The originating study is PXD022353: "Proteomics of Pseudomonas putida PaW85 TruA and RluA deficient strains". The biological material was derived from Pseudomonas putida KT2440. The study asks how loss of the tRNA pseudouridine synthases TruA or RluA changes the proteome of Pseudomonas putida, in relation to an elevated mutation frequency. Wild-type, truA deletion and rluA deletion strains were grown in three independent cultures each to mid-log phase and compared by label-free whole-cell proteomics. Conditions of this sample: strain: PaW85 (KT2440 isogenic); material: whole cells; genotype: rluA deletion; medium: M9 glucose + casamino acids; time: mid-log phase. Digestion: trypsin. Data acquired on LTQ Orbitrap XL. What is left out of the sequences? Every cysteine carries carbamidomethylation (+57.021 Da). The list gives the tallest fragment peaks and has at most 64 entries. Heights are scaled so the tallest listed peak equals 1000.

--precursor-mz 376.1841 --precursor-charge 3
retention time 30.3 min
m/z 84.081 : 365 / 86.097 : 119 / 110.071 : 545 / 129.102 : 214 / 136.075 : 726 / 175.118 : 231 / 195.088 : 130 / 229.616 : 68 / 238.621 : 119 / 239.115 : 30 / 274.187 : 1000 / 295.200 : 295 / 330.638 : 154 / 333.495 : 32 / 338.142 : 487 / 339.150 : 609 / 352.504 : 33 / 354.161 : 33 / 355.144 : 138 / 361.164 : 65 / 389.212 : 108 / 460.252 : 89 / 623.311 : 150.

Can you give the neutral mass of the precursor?
Take the m/z, subtract 1.00728, multiply what remains by 3, and you get 1125.530 Da.

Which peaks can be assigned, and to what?
110.071 (immonium H), 136.075 (immonium Y), 175.118 (y(1)), 195.088 (internal-GH), 239.115 (internal-HT), 274.187 (y(2)), 333.495 (y(8)^3), 352.504 (y(9)^3), 389.212 (y(3)), 460.252 (y(4)), 623.311 (y(5))

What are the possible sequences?
AGHTHYADVR (confident, 99%)